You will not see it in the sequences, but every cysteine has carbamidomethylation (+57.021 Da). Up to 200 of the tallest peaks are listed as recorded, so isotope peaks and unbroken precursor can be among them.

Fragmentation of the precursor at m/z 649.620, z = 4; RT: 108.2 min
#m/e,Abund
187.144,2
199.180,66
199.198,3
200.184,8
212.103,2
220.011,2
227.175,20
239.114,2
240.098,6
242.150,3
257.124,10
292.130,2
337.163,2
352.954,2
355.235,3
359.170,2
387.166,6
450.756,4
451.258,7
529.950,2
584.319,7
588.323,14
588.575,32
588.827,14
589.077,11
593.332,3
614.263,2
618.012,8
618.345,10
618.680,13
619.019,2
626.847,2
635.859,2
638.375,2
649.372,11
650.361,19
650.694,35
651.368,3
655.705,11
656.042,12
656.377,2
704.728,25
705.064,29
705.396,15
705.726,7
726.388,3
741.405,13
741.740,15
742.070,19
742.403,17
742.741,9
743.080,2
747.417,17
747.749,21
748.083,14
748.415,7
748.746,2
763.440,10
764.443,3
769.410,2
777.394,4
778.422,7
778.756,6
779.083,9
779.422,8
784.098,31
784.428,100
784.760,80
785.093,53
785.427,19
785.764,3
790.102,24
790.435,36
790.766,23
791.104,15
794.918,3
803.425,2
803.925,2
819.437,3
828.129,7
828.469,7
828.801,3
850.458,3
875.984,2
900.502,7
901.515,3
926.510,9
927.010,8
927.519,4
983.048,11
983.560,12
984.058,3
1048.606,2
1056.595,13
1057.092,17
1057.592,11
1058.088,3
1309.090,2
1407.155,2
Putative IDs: {"LIQQFLTLRPDQQLHIFNTLR selected as M+1": "90%"}
PTMs: none
Calculated mass: 2593.4493 Da
Observed mass: 2594.451 Da (M+1 peak)
Order not fixed by the main ion series: P10-L14, I16-R21
Interpreted peaks: 763.440 is y6+ | 900.502 is y7+ | 450.756 is y7++ | 741.405 is y12++ | 819.437 is y13++ | 875.984 is y14++ | 584.319 is y14+++ | 926.510 is y15++ | 618.012 is y15+++ | 983.048 is y16++ | 655.705 is y16+++ | 1056.595 is y17++ | 704.728 is y17+++ | 747.417 is y18+++ | 790.102 is y19+++ | 227.175 is b2+ | 355.235 is b3+ | 626.847 is y10-NH3++ | 199.180 is a2+ | 649.372 is parent++++ | 242.150 is int. IQ | 257.124 is int. QQ | 200.184 is a2+ iso1 | 451.258 is y7++ iso1 | 618.345 is y15+++ iso1 | 618.680 is y15+++ iso2 | 619.019 is y15+++ iso3 | 656.042 is y16+++ iso1 | 656.377 is y16+++ iso2 | 705.064 is y17+++ iso1 | 705.396 is y17+++ iso2 | 705.726 is y17+++ iso3 | 747.749 is y18+++ iso1 | 748.083 is y18+++ iso2 | 748.415 is y18+++ iso3 | 764.443 is y6+ iso1 | 790.435 is y19+++ iso1 | 790.766 is y19+++ iso2 | 791.104 is y19+++ iso3 | 927.010 is y15++ iso1 | 927.519 is y15++ iso2 | 1057.092 is y17++ iso1 | 1057.592 is y17++ iso2 | 1058.088 is y17++ iso3

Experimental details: Sampled organism(s): Homo sapiens. Sample details: strain: U2OS; treatment: hydroxyurea; time: 24 h; extract: His10-SUMO-2 conjugate purification (denaturing). Protease: trypsin. Fragmentation: HCD.